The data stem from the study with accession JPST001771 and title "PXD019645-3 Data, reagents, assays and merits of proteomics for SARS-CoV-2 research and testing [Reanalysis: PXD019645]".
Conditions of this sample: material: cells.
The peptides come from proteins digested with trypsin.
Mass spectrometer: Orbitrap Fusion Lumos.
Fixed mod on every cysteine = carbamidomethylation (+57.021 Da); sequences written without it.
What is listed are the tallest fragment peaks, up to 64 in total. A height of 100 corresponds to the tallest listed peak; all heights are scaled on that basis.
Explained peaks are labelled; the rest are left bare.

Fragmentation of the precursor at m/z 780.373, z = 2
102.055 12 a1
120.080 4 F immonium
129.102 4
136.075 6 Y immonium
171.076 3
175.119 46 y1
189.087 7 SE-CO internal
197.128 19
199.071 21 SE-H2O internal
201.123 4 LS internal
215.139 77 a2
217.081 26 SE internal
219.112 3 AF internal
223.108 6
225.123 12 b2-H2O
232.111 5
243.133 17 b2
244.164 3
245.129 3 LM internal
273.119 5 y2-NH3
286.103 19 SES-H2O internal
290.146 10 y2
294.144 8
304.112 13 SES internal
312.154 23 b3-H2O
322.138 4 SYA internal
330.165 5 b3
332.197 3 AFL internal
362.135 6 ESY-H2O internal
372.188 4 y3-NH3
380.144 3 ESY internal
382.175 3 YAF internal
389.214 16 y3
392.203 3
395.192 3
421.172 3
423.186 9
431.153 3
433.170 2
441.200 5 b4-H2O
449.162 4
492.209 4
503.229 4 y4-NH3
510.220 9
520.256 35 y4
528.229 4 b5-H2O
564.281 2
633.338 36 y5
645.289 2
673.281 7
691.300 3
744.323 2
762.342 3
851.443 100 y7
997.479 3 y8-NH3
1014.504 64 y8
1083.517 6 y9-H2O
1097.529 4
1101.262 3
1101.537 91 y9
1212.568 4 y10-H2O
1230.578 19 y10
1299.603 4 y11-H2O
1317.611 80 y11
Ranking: {"ELSESYAFLMVDR": "high, 99%"}
Modifications: none
Calculated mass: 1558.7337 Da
Matched intensity: 88%
Backbone bonds with an ion: 10 of 12
Neutral mass: 1558.731 Da